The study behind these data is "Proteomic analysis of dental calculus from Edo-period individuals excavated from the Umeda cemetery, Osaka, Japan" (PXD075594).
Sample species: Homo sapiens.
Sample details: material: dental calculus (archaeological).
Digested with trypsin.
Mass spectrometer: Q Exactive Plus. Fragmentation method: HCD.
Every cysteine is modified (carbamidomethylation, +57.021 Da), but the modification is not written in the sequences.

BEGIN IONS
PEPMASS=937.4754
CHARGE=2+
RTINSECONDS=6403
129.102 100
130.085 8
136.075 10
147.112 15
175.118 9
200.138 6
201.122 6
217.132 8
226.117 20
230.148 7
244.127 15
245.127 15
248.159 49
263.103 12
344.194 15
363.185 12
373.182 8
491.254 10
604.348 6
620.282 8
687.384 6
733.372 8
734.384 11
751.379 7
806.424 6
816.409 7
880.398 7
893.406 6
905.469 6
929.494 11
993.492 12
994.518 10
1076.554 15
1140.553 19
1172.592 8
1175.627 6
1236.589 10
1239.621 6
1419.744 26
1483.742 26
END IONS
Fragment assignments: 129.102: y1-H2O | 130.085: y1-NH3 | 147.112: y1 | 217.132: internal PF-CO | 230.148: y2-H2O | 244.127: internal N[Deamidated]K | 245.127: internal PF | 248.159: y2 | 263.103: b2 | 344.194: internal PFV | 363.185: y3 | 373.182: b3-H2O | 604.348: internal PFVFL | 620.282: y5 | 733.372: y6 | 734.384: b6 | 751.379: internal PFVFLM[Oxidation] | 806.424: y13 2+ | 816.409: y7-CH4SO | 880.398: y7 | 905.469: precursor-CH4SO 2+ | 929.494: y8-CH4SO | 993.492: y8 | 1076.554: y9-CH4SO | 1140.553: y9 | 1175.627: y10-CH4SO | 1239.621: y10 | 1419.744: y12-CH4SO | 1483.742: y12
Possible sequences: {"FN[Deamidated]KPFVFLM[Oxidation]IEQN[Deamidated]TK": "98%"}
Modifications: deamidation on N2, oxidation on M9 and deamidation on N13
Formula: C88H132N18O25S
Mass error: +1.6 ppm
Share of listed intensity explained: 82%